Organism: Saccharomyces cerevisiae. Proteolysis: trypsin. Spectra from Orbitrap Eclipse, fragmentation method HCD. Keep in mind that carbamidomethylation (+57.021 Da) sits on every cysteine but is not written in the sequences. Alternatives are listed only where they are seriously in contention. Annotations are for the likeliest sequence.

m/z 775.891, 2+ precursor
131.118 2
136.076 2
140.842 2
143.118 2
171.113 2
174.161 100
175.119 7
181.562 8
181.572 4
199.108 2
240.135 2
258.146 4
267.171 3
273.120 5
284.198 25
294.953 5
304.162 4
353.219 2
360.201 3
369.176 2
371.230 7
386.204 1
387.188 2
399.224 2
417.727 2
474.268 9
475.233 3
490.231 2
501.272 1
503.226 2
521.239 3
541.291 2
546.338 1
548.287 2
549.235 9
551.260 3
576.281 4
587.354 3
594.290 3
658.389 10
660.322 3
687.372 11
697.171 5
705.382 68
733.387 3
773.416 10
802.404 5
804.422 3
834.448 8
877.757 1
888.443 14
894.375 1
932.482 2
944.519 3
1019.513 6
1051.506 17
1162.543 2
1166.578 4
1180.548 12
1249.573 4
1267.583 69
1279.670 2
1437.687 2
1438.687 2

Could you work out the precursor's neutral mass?
The expression (m/z − 1.00728) × 2 evaluates to 1549.767 Da.

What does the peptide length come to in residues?
The peptide is 12 residues long.

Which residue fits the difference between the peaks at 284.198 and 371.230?
Subtraction gives 87.032, which matches the residue mass of serine (S) (87.032).

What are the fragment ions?
175.12 (y1), 304.16 (y2), 474.27 (y3), 587.35 (y4), 658.39 (y5), 773.42 (y6), 888.44 (y7), 1051.51 (y8), 1180.55 (y9), 1267.58 (y10), 1437.69 (y11), 284.20 (b2), 371.23 (b3), 1162.54 (y9-H2O), 1249.57 (y10-H2O), 267.17 (b2-NH3), 353.22 (b3-H2O), 369.18 (int(K[+42.0106]SE-H2O)), 387.19 (int(K[+42.0106]SE)), 136.08 (immonium Y), 143.12 (immonium K(ac)), 1438.69 (y11 iso1)

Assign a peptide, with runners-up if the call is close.
LK[+42.0106]SEYDDAIK[+42.0106]ER (0.90)

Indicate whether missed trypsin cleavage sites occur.
It has none.

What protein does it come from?
Vacuolar protein sorting-associated protein 30 (VPS30, Q02948), residues 193 to 204.

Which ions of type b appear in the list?
b2 and b3.

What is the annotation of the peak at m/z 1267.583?
The ion observed at m/z 1267.583 is y10. It represents the last 10 residues (SEYDDAIKER), charge 1+.